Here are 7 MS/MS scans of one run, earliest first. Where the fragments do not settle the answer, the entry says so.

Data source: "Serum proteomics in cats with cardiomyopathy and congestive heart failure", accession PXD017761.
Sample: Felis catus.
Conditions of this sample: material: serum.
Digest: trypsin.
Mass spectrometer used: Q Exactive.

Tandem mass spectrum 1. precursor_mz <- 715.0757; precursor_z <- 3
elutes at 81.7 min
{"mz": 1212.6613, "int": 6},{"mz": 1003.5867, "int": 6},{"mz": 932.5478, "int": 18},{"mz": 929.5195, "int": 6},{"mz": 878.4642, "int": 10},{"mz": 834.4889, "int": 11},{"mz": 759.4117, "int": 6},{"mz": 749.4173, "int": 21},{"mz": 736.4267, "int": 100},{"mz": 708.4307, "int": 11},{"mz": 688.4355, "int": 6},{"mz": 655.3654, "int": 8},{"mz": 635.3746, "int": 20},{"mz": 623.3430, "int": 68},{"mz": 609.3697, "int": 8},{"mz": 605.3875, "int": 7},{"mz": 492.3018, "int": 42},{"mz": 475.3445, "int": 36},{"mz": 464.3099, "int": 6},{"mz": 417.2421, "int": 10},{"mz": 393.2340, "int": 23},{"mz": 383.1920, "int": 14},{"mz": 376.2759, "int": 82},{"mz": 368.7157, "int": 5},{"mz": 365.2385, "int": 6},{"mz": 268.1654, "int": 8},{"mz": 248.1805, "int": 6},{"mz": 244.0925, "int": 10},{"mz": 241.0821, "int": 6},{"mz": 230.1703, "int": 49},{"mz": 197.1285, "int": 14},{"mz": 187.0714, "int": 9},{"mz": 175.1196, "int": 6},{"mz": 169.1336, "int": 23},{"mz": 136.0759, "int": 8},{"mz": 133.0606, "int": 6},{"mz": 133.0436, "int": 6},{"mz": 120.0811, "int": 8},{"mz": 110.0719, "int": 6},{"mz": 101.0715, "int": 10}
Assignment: [TMT6plex]-YVLTQPPSVAVNLGQTAR 0.90
Peak identities: 175.1196 -> y1, 759.4117 -> y7, 929.5195 -> y9, 1212.6613 -> y12, 655.3654 -> y13²⁺, 393.2340 -> b1, 492.3018 -> b2, 605.3875 -> b3, 834.4889 -> b5, 365.2385 -> a1, 464.3099 -> a2, 101.0715 -> imm. Q, 136.0759 -> imm. Y, 230.1703 -> whole tag

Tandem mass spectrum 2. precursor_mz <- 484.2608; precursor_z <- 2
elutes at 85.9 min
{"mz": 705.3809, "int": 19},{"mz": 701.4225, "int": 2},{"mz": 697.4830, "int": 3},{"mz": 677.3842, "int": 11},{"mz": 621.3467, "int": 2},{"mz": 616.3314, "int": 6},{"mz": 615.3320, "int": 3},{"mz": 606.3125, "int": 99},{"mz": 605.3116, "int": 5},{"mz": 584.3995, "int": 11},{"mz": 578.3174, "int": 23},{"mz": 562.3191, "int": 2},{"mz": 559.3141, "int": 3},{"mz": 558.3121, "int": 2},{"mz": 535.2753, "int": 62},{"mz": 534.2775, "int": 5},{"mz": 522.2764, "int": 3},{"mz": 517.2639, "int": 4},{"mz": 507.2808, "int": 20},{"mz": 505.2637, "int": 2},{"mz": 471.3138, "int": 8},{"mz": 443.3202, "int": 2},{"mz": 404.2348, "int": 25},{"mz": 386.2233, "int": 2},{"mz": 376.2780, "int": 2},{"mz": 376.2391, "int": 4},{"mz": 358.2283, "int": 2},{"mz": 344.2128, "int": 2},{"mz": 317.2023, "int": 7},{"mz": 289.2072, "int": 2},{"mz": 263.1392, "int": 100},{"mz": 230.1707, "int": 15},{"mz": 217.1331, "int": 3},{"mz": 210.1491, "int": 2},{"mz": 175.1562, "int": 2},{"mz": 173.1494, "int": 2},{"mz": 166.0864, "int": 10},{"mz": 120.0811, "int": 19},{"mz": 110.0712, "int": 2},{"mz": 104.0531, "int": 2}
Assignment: [TMT6plex]-SSMAVPF 0.99
Peak identities: 166.0864 -> y1, 263.1392 -> y2, 317.2023 -> b1, 404.2348 -> b2, 535.2753 -> b3, 606.3125 -> b4, 705.3809 -> b5, 386.2233 -> b2-H2O, 517.2639 -> b3-H2O, 289.2072 -> a1, 376.2391 -> a2, 507.2808 -> a3, 578.3174 -> a4, 677.3842 -> a5, 104.0531 -> imm. M, 120.0811 -> imm. F, 230.1707 -> whole tag

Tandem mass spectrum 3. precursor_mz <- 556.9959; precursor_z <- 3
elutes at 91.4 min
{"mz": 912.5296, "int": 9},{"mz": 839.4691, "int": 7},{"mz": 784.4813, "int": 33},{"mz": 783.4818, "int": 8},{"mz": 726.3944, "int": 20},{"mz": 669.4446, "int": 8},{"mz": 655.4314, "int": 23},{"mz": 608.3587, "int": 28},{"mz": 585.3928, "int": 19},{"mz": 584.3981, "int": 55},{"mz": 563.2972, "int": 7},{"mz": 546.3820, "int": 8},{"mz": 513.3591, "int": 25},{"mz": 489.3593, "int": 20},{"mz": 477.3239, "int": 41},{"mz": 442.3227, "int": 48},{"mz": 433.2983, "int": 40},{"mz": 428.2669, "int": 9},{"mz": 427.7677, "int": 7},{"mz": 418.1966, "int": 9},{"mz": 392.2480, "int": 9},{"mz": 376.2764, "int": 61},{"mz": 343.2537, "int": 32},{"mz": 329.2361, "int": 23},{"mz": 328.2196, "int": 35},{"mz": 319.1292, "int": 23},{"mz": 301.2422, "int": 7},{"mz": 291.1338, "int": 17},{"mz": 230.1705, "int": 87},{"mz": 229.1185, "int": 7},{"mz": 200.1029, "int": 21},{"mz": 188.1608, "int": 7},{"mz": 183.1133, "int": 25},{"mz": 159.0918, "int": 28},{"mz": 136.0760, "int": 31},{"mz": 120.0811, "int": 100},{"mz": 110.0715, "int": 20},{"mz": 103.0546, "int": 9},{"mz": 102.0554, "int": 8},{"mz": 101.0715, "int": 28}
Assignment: [TMT6plex]-VINIDQFMTK[TMT6plex] at M+2 0.99
Peak identities: 376.2764 -> y1, 477.3239 -> y2, 608.3587 -> y3, 329.2361 -> b1, 442.3227 -> b2, 669.4446 -> b4, 784.4813 -> b5, 912.5296 -> b6, 301.2422 -> a1, 101.0715 -> imm. Q, 120.0811 -> imm. F, 230.1705 -> whole tag

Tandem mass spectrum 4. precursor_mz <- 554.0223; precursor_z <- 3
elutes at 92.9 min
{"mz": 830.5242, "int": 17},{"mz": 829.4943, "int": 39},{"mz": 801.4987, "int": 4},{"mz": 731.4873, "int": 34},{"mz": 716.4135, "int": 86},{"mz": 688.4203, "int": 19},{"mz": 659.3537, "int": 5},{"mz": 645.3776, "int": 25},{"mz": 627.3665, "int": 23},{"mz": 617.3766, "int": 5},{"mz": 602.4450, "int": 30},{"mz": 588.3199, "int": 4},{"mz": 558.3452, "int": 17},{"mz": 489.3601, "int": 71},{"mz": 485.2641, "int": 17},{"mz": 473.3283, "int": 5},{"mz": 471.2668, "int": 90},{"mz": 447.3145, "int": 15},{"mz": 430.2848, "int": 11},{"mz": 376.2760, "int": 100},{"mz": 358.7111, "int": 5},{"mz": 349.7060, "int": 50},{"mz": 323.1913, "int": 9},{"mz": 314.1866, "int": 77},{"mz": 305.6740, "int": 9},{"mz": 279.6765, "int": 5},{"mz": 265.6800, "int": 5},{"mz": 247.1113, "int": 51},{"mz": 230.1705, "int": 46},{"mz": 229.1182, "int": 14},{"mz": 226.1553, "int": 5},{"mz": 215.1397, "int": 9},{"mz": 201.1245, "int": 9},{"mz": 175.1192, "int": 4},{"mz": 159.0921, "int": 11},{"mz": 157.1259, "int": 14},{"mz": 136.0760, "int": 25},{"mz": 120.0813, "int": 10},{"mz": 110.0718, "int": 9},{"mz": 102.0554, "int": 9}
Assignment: [TMT6plex]-LGRIC[Carbamidomethyl]LDILK[TMT6plex] at M+1 0.55; [TMT6plex]-LSAGNPK[TMT6plex]SAK[TMT6plex] 0.10; something else 0.35
More than one peptide fits the precursor and some of the fragments.
Peak identities (best match): 376.2760 -> y1, 489.3601 -> y2, 602.4450 -> y3, 829.4943 -> b5, 801.4987 -> a5, 230.1705 -> whole tag

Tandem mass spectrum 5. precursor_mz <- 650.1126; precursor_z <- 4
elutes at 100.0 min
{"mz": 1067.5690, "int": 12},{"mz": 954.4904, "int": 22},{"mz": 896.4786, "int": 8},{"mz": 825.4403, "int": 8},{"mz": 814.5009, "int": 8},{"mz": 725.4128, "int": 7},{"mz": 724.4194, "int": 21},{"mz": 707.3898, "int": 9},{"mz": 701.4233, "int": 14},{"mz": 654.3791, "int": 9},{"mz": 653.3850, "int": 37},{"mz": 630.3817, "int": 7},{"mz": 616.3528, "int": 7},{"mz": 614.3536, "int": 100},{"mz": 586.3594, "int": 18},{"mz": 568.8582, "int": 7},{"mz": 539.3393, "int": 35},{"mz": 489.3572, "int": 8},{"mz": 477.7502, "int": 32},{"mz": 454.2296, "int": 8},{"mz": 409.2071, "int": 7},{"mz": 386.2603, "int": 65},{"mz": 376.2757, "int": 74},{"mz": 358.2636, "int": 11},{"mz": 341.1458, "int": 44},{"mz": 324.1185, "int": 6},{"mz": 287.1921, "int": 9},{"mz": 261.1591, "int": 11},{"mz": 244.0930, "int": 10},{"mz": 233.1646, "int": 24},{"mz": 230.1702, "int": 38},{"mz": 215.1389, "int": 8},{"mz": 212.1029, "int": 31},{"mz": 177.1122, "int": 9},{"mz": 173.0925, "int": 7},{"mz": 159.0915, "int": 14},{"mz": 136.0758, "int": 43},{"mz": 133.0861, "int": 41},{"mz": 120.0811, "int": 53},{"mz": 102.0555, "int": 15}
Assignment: [TMT6plex]-GVPMP[Oxidation]NELIFITANEANYK[TMT6plex] at M+2 0.60; [TMT6plex]-GVPM[Oxidation]PNELIFITANEANYK[TMT6plex] at M+2 0.10; something else 0.30
The peaks do not settle the modification site.
Peak identities (best match): 376.2757 -> y1, 539.3393 -> y2, 653.3850 -> y3, 724.4194 -> y4, 287.1921 -> b1, 386.2603 -> b2, 614.3536 -> b4, 707.3898 -> y4-NH3, 358.2636 -> a2, 586.3594 -> a4, 173.0925 -> TA internal, 215.1389 -> IT internal, 233.1646 -> IF-CO internal, 244.0930 -> NE internal, 261.1591 -> IF internal, 102.0555 -> imm. E, 120.0811 -> imm. F, 136.0758 -> imm. Y, 230.1702 -> whole tag

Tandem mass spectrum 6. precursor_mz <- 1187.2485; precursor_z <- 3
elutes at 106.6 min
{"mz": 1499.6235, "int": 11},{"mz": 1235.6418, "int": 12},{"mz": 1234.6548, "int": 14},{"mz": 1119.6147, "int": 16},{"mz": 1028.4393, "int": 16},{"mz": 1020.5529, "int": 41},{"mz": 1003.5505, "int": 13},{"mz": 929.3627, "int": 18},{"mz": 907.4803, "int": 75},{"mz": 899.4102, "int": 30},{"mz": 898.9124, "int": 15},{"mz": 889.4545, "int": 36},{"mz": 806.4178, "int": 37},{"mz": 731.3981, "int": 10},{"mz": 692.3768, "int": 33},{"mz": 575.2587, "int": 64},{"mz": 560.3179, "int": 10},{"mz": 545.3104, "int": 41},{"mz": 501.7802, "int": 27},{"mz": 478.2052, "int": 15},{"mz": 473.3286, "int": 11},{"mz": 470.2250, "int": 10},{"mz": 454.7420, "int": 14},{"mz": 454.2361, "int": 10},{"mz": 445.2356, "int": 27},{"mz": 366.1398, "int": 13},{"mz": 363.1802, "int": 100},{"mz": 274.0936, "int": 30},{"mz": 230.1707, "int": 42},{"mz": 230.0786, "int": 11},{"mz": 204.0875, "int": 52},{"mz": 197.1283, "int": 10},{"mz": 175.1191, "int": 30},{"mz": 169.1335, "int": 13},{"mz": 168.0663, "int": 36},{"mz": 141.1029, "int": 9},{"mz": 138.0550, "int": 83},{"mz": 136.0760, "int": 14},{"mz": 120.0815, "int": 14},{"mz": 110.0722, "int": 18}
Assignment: [TMT6plex]-SLDFNTLVDNISVDPVTGDLWVGC[Carbamidomethyl]HPN[Deamidated]GMR at M+1 0.90
Peak identities: 175.1191 -> y1, 363.1802 -> y3, 478.2052 -> y4, 575.2587 -> y5, 929.3627 -> y8, 1028.4393 -> y9, 1499.6235 -> y13, 898.9124 -> y16²⁺, 545.3104 -> b3, 692.3768 -> b4, 806.4178 -> b5, 907.4803 -> b6, 1020.5529 -> b7, 1119.6147 -> b8, 1234.6548 -> b9, 889.4545 -> b6-H2O, 169.1335 -> PV-CO internal, 197.1283 -> PV internal, 230.0786 -> DN internal, 470.2250 -> PVTGD internal, 110.0722 -> imm. H, 120.0815 -> imm. F, 230.1707 -> whole tag, 899.4102 -> y16²⁺ 13C

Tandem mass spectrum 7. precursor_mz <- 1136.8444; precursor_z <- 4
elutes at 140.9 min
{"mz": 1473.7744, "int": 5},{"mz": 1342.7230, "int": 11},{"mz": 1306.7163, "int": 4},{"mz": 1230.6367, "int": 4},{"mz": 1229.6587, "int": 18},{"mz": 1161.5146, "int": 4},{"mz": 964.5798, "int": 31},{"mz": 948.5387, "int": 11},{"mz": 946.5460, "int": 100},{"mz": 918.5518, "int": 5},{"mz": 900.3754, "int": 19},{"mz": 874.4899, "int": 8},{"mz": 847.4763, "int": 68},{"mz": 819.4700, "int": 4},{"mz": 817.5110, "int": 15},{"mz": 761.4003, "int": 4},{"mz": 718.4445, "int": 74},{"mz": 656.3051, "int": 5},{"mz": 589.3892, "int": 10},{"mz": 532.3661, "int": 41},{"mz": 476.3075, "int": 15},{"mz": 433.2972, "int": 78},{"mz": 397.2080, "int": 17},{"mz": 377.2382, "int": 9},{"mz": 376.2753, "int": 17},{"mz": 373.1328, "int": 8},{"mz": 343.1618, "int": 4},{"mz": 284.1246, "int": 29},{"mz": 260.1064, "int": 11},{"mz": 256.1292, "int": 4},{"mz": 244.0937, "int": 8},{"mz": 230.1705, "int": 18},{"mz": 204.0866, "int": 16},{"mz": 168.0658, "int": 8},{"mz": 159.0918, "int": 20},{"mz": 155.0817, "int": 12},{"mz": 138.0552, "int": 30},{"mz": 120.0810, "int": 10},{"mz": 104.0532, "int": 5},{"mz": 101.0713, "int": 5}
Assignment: [TMT6plex]-FVIEEVPGELMQEDLATDDVM[Oxidation]LLDTWDQVFVWVGK[TMT6plex] at M+3 0.65; [TMT6plex]-FVIEEVPGELM[Oxidation]QEDLATDDVMLLDTWDQVFVWVGK[TMT6plex] at M+3 0.20; [TMT6plex]-FVIEEVPGELMQEDLATDDVMLLDTW[Oxidation]DQVFVWVGK[TMT6plex] at M+3 0.05; something else 0.10
The peaks do not settle the modification site.
Peak identities (best match): 376.2753 -> y1, 433.2972 -> y2, 532.3661 -> y3, 817.5110 -> y5, 964.5798 -> y6, 377.2382 -> b1, 476.3075 -> b2, 589.3892 -> b3, 847.4763 -> b5, 946.5460 -> b6, 1229.6587 -> b9, 1473.7744 -> b11, 918.5518 -> a6, 155.0817 -> PG internal, 244.0937 -> DQ internal, 260.1064 -> MQ internal, 284.1246 -> PGE internal, 343.1618 -> DQV internal, 373.1328 -> QED internal, 397.2080 -> PGEL internal, 656.3051 -> PGELMQ internal, 101.0713 -> imm. Q, 104.0532 -> imm. M, 120.0810 -> imm. F, 159.0918 -> imm. W, 230.1705 -> whole tag